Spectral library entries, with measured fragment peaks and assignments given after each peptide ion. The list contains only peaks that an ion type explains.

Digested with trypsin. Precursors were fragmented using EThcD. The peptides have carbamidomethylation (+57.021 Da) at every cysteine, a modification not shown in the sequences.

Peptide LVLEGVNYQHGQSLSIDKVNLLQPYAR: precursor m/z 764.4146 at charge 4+
472.313 23 c(4)
506.273 21 y(4)
593.347 29 z(10)++
618.311 34 z(5)
628.403 49 c(6)
742.445 28 c(7)
750.918 76 z(13)++
760.160 20 parent-NH3++++
760.413 22 parent-NH3++++ isotope
760.661 29 parent-NH3++++ 2nd isotope
807.777 30 b(22)+++
844.481 30 z(7)
850.460 31 b(23)+++
850.977 29 z(15)++
858.986 32 y(15)++
905.509 30 c(8)
915.005 51 z(16)++
943.510 48 z(17)++
958.521 30 z(8)
1033.566 23 c(9)
1049.566 49 c(19)++
1076.074 42 z(19)++
1106.588 46 c(20)++
1157.604 42 z(20)++
1170.624 24 c(10)
1214.627 61 z(21)++
1219.672 75 c(22)++
1227.645 43 c(11)
1292.670 38 z(23)++
1332.224 37 c(24)++
1355.701 46 c(12)
1413.756 100 c(25)++
1442.735 25 c(13)
1449.274 38 c(26)++
1555.819 58 c(14)
1870.961 32 c(17)
Probability correct: 99%

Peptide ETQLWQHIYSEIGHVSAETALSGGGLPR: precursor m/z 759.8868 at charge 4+
272.171 16 y(2)
376.182 15 c(3)
378.721 6 y(8)++
385.255 9 y(3)
442.277 15 y(4)
499.298 28 y(5)
556.320 41 y(6)
643.352 34 y(7)
755.376 25 parent-H2O++++
755.632 35 parent-NH3++++
755.884 41 parent-NH3++++ isotope
756.436 11 y(8)
798.728 45 b(21)+++
803.404 13 c(6)
811.452 6 z(9)
827.740 46 b(22)+++
828.074 100 b(22)+++ isotope
846.747 7 b(23)+++
865.753 12 b(24)+++
875.958 11 y(18)++
912.501 8 z(10)
922.456 24 b(26)+++
940.464 12 c(7)
1049.538 8 z(21)++
1050.038 18 z(21)++ isotope
1063.518 10 c(18)++
1064.018 19 c(18)++ isotope
1118.068 16 z(22)++
1141.055 20 b(20)++
1197.585 7 b(21)++
1249.617 23 c(22)++
1250.118 39 c(22)++ isotope
1278.129 16 c(23)++
1303.640 7 c(10)
1304.641 9 c(10) isotope
1331.677 17 z(25)++
1332.178 33 z(25)++ isotope
1335.149 41 c(25)++
1395.701 6 z(26)++
1396.208 15 z(26)++ isotope
Probability correct: 99%